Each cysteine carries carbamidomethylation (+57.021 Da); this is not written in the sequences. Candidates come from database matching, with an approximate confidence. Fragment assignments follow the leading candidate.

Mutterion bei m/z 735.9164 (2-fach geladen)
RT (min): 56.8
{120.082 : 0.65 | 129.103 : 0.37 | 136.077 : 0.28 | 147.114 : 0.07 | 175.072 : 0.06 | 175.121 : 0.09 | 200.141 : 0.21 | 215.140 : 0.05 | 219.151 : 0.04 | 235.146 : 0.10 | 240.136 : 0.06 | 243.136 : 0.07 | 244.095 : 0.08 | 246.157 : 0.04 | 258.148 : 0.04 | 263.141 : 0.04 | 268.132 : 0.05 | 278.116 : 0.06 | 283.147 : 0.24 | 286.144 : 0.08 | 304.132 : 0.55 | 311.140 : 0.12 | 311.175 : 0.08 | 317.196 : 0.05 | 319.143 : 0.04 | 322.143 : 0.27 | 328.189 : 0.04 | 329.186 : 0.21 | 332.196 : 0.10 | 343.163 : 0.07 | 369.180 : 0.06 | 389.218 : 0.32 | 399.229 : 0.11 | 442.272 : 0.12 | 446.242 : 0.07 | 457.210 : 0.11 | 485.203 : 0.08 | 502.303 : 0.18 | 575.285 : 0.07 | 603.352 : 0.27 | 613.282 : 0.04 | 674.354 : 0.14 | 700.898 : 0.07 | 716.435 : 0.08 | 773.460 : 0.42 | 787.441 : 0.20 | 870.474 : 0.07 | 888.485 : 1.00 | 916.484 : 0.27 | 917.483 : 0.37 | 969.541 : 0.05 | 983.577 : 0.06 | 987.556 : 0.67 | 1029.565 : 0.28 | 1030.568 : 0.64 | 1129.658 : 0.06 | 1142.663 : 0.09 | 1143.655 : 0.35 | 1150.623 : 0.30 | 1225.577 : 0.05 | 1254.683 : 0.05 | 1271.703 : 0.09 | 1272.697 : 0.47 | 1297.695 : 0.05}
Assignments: y1 = 175.121, b2 = 200.141, y2 = 246.157, b3-H2O = 311.175, y3 = 317.196, b3 = 329.186, b4 = 442.272, y4 = 446.242, y5 = 575.285, y6 = 674.354, y7 = 787.441, y8 = 916.484, y9 = 1029.565, y10 = 1142.663, y11-NH3 = 1254.683, y11 = 1271.703
Best hit: AKEILEIVEEAAR
Estimated confidence: 99%
Other contenders: -
PTMs: none
Molecular formula: C64H111N17O22
Error: +6.3 ppm
Intensity explained: 18%
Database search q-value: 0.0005
Residues the ladder does not order: A1-K2

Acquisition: Peptides were generated by digestion with trypsin. Peptides were fragmented with HCD and the spectra were recorded on Orbitrap Fusion Lumos.